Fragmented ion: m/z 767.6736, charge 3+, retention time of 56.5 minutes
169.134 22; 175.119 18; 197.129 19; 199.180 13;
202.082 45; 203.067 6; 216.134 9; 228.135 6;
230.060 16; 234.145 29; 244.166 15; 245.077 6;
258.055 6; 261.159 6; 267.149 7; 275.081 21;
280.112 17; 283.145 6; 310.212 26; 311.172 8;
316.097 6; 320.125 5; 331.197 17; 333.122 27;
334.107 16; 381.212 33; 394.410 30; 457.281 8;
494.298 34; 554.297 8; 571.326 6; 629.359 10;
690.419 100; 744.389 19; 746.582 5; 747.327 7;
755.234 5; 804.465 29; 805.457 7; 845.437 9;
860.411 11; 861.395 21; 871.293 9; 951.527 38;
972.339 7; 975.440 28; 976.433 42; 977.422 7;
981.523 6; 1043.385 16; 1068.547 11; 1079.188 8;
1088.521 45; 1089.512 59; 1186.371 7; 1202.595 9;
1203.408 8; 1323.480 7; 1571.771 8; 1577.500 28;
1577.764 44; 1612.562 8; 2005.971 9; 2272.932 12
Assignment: C(cam)NC(cam)NNHATAC(cam)FFNPVLFSK
Posterior probability: 0.99
Alternatives: nothing close
Mass error: +2.8 ppm; Share of listed intensity explained: 37%; Neutral mass: 2299.999 Da; Order taken from the database: C1-N2, C3-A7, P14-V15, S18-K19
Assigned peaks:
169.134 22 ?; 175.119 18 ?; 197.129 19 ?; 199.180 13 ?;
202.082 45 ?; 203.067 6 ?; 216.134 9 y2-18; 228.135 6 ?;
230.060 16 ?; 234.145 29 y2; 244.166 15 ?; 245.077 6 ?;
258.055 6 b2-17; 261.159 6 ?; 267.149 7 ?; 275.081 21 b2;
280.112 17 ?; 283.145 6 ?; 310.212 26 int PVL; 311.172 8 int NPV;
316.097 6 ?; 320.125 5 ?; 331.197 17 ?; 333.122 27 int TAC(cam);
334.107 16 ?; 381.212 33 y3; 394.410 30 ?; 457.281 8 int PVLF;
494.298 34 y4; 554.297 8 ?; 571.326 6 ?; 629.359 10 ?;
690.419 100 y6; 744.389 19 ?; 746.582 5 ?; 747.327 7 ?;
755.234 5 ?; 804.465 29 y7; 805.457 7 ?; 845.437 9 ?;
860.411 11 ?; 861.395 21 ?; 871.293 9 b7; 951.527 38 y8;
972.339 7 b8; 975.440 28 ?; 976.433 42 ?; 977.422 7 ?;
981.523 6 ?; 1043.385 16 b9; 1068.547 11 ?; 1079.188 8 ?;
1088.521 45 ?; 1089.512 59 ?; 1186.371 7 b10-17; 1202.595 9 ?;
1203.408 8 b10; 1323.480 7 ?; 1571.771 8 ?; 1577.500 28 ?;
1577.764 44 ?; 1612.562 8 ?; 2005.971 9 ?; 2272.932 12 ?

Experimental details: Biological source: Schistosoma mansoni. Sample details: material: esophageal fragment; time: adult, 45 days after mouse infection. Proteins were cut into peptides with trypsin.